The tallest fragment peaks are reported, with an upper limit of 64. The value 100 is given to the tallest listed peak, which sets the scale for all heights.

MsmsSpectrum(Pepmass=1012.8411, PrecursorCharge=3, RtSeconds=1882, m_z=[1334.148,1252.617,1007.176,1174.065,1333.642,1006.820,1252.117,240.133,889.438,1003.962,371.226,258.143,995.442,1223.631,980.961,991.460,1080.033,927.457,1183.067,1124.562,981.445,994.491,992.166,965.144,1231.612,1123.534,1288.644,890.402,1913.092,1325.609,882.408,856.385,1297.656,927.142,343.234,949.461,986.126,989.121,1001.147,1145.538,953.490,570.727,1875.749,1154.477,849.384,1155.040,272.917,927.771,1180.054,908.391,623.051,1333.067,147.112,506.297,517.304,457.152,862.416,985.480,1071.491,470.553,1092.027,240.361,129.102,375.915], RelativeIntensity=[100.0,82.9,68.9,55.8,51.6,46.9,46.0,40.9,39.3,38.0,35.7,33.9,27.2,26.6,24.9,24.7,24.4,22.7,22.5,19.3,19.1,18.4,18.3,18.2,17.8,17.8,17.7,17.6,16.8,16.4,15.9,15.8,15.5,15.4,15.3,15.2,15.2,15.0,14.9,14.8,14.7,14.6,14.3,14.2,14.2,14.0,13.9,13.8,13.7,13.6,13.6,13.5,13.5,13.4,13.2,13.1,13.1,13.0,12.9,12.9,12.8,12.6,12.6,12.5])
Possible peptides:
* GSLIYGVTSPQRGHSQHSEASQGPLSLDK (90%)
Elemental formula: C129H206N40O45
Calculated monoisotopic mass: 3035.5061 Da
Intensity explained: 50%
Bond coverage: 10 of 28
Residues the ladder does not order: G1-L3, G6-V7, P10-R12, G13-H17, S18-G23, P24-D28
Peak identities: 147.112 [y1], 1231.612 [y12], 889.438 [y17++], 1080.033 [y20++], 1123.534 [y21++], 1174.065 [y22++], 1252.117 [y24++], 1333.642 [y25++], 258.143 [b3], 371.226 [b4], 1183.067 [b23++], 129.102 [y1-H2O], 240.133 [b3-H2O], 1145.538 [b22-H2O++], 343.234 [a4], 1006.820 [precursor-H2O+++], 1007.176 [precursor-NH3+++], 1252.617 [y24++ isotope], 1334.148 [y25++ isotope]

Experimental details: The fragmentation method was HCD. Material: synthetic peptides.